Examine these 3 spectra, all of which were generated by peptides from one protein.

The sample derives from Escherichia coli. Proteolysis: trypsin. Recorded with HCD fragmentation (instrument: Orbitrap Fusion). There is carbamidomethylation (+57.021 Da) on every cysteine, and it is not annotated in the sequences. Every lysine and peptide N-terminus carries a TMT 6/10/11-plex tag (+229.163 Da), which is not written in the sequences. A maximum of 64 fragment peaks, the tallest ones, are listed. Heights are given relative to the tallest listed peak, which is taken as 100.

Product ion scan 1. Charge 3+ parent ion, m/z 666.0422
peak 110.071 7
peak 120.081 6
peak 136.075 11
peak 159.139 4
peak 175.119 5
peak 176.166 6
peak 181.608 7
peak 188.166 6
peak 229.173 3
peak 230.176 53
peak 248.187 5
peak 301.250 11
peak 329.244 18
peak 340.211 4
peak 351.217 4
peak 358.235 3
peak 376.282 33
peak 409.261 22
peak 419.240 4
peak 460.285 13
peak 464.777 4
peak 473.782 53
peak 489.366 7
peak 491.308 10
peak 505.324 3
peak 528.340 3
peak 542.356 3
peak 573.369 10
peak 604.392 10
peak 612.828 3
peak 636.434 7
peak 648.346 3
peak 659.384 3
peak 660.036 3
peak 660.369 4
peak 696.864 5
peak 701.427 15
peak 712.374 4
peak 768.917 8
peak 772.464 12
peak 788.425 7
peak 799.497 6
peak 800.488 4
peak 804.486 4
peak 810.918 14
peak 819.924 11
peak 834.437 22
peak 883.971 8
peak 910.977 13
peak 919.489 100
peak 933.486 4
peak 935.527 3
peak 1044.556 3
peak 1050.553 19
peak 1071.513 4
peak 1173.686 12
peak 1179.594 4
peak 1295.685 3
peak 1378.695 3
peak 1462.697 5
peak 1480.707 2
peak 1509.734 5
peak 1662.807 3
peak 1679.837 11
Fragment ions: 473.782: y6++, 376.282: y1, 834.437: y12++, 409.261: y5++, 1050.553: b7, 329.244: b1, 701.427: b4, 810.918: b12++, 460.285: b2, 772.464: b5, 301.250: a1, 136.075: imm(Y), 604.392: y3, 573.369: b3, 491.308: y2, 768.917: y11++, 799.497: y5-H2O, 696.864: b10++, 800.488: y5-NH3, 712.374: y10++, 464.777: y6-H2O++, 1179.594: b8, 660.369: parent-NH3+++, 1295.685: y9, 648.346: y9++, 935.527: b6, 1044.556: y7-NH3, 612.828: y8++, 660.036: parent-H2O+++
Candidate peptides:
#1 VMLQAYDEGRLDK | high

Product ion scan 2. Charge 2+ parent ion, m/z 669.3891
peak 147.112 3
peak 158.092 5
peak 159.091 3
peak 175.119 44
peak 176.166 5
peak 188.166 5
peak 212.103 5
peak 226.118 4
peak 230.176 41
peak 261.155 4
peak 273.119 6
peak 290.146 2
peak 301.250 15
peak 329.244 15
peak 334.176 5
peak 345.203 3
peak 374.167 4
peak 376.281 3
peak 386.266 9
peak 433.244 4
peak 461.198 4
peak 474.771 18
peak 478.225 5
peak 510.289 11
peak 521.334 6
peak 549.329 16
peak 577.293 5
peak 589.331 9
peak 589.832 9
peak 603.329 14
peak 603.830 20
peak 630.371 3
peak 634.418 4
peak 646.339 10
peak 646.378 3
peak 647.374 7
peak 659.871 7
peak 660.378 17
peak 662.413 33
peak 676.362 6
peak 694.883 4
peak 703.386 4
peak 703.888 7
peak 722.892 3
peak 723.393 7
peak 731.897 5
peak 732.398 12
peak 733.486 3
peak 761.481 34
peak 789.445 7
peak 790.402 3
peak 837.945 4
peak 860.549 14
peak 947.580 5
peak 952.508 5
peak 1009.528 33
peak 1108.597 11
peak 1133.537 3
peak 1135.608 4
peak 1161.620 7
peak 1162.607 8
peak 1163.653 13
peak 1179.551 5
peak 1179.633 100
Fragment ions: 175.119: y1, 761.481: b5, 1009.528: y9, 662.413: b4, 660.378: parent-H2O++, 549.329: b3, 301.250: a1, 329.244: b1, 860.549: b6, 1163.653: b9, 386.266: b2, 789.445: y7, 521.334: a3, 676.362: y6, 273.119: y2-NH3, 947.580: b7, 478.225: y4, 334.176: int. GYL, 952.508: y8, 158.092: y1-NH3, 577.293: y5, 433.244: int. GYLV, 461.198: y4-NH3, 374.167: y3-NH3, 733.486: a5, 290.146: y2
Candidate peptides:
#1 VGYLVVSTDR | high

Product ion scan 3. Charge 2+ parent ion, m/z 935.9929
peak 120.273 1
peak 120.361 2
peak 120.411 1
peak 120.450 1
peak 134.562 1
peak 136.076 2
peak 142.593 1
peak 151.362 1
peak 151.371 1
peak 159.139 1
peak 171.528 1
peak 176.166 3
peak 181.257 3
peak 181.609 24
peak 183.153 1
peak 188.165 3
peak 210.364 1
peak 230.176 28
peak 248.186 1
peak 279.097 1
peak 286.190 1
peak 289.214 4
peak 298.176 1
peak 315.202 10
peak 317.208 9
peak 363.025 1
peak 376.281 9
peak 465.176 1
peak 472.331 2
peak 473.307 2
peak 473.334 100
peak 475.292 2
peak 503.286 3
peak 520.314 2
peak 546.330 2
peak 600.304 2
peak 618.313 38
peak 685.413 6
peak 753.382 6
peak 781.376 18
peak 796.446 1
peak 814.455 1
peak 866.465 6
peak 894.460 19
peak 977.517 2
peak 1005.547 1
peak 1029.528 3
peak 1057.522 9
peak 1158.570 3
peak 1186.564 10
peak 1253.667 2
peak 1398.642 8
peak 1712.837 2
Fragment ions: 473.334: y2, 618.313: b3, 894.460: b5, 781.376: b4, 1186.564: b7, 1057.522: b6, 317.208: b1, 376.281: y1, 1398.642: b9, 685.413: y4, 753.382: a4, 866.465: a5, 289.214: a1, 1029.528: a6, 503.286: b2, 1158.570: a7, 475.292: a2, 600.304: b3-H2O, 977.517: y6, 136.076: imm(Y), 1253.667: y8, 279.097: int. DY, 465.176: int. WDY, 814.455: y5, 796.446: y5-H2O
Candidate peptides:
#1 SWDYLYEPDPK | high

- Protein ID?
  ATP synthase gamma chain (atpG, P0ABA8).

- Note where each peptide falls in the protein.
  VGYLVVSTDR (76-85), VMLQAYDEGRLDK (155-167), SWDYLYEPDPK (203-213).

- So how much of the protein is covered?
  Out of 287 residues, 34; that is 12%.